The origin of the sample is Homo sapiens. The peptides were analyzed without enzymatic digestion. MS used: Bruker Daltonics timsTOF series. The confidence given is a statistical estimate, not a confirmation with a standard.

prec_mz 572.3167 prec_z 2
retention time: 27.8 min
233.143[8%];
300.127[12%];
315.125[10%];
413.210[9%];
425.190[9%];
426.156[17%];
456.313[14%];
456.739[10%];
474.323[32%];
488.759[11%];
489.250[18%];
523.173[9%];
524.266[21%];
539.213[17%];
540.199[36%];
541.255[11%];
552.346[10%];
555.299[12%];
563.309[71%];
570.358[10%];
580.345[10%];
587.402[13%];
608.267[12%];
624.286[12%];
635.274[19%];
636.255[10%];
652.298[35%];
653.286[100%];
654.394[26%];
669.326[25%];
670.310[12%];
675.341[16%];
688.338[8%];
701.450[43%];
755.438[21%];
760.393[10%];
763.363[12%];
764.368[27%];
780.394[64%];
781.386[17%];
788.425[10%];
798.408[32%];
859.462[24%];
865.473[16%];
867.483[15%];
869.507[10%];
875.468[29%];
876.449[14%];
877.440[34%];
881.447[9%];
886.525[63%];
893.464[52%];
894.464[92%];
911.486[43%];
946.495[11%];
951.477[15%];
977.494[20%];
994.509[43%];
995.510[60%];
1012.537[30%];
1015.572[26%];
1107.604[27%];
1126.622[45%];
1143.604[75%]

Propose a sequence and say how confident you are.
QEGQNLKITI (0.99)

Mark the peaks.
653.286 -> b6-NH3; 894.464 -> b8-NH3; 563.309 -> precursor-H2O 2+; 780.394 -> b7-H2O; 886.525 -> y8; 995.510 -> b9-NH3; 893.464 -> b8-H2O; 911.486 -> b8; 701.450 -> y6; 994.509 -> b9-H2O; 540.199 -> b5-NH3; 652.298 -> b6-H2O; 474.323 -> y4; 798.408 -> b7; 1012.537 -> b9; 1015.572 -> y9; 539.213 -> b5-H2O; 781.386 -> b7-NH3; 426.156 -> b4-NH3; 456.313 -> y4-H2O; 587.402 -> y5; 670.310 -> b6; 300.127 -> internal-GQN; 315.125 -> b3; 869.507 -> y8-NH3; 413.210 -> internal-GQNL; 233.143 -> y2